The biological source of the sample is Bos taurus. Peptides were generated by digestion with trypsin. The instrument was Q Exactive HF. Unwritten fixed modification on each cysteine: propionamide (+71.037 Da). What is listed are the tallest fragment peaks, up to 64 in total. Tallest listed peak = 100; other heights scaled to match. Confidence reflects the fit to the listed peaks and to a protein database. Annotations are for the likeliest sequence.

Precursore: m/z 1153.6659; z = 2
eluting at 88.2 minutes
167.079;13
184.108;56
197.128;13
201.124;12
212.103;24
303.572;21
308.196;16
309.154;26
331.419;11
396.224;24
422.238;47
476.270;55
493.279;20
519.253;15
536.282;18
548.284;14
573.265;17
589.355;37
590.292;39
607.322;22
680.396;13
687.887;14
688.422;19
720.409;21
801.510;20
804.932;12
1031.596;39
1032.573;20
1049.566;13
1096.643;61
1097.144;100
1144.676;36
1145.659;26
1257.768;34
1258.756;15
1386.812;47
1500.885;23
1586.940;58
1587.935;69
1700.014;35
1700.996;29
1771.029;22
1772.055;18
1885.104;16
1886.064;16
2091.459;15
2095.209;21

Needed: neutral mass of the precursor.
Taking the proton mass 1.00728 off the m/z and then multiplying by 2 gives 2305.317 Da.

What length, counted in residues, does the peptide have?
21 amino acid residues.

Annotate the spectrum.
m/z 476.27: y(4)
m/z 589.36: y(5) +I
m/z 688.42: y(6) +V
m/z 801.51: y(7) +L
m/z 1031.60: y(9) +TE
m/z 1144.68: y(10) +L
m/z 1257.77: y(11) +L
m/z 1386.81: y(12) +E
m/z 1586.94: y(14) +SL
m/z 1700.01: y(15) +L
m/z 1771.03: y(16) +A
m/z 1885.10: y(17) +N
m/z 2095.21: y(19) +PI
m/z 1096.64: y(20) 2+ +P
m/z 212.10: b(2) +NP
m/z 309.15: b(3) +P
m/z 422.24: b(4) +I
m/z 536.28: b(5) +N
m/z 607.32: b(6) +A
m/z 720.41: b(7) +L
m/z 1049.57: b(10) +SLE
m/z 519.25: b(5)-NH3
m/z 590.29: b(6)-NH3
m/z 184.11: a(2)
m/z 201.12: int(LS)
m/z 308.20: int(PPI)
m/z 396.22: int(PINA)
m/z 493.28: int(PPINA)
m/z 1097.14: y(20) 2+ M+1
m/z 1587.94: y(14) M+1

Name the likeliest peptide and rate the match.
NPPINALSLELLTELVISLEK [confident, 99%]

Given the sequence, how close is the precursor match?
The calculated m/z comes out at 1153.6645, for an error of +1.2 ppm.

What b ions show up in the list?
b2, b3, b4, b5, b6, b7 and b10.

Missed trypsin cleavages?
No site was missed.

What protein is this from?
Enoyl-CoA delta isomerase 1, mitochondrial (ECI1, F1MTT7), residues 65 to 85.